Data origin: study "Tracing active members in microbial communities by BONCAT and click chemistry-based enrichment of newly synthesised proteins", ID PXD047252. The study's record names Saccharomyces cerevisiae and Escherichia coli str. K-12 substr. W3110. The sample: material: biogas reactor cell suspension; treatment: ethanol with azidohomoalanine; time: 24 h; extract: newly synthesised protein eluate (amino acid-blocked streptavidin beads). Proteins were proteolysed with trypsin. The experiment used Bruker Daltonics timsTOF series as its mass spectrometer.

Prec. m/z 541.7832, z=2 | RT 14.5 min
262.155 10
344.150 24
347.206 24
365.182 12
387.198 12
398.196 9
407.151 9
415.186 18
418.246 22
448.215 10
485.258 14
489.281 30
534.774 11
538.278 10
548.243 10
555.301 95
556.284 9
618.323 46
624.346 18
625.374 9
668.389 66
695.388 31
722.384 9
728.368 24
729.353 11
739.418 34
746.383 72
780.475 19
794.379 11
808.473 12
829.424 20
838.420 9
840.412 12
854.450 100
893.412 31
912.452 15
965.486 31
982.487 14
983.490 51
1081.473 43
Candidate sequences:
  VEDALHATRA, probability 99%
Chemical formula: C45H75N15O16
Calculated monoisotopic mass: 1081.5516 Da
Share of listed intensity explained: 48%
Bond coverage: 7 of 9
Source protein: Chaperonin GroEL (groEL, P0A6F7)
Location: 396-405
Taxon: Escherichia coli
Precursor neutral mass: 1081.552 Da
Identified fragments:
854.450 y8
555.301 y5
668.389 y6
983.490 y9
739.418 y7
965.486 y9-H2O
347.206 y3
344.150 b3
418.246 y4
415.186 b4
538.278 y5-NH3
722.384 y7-NH3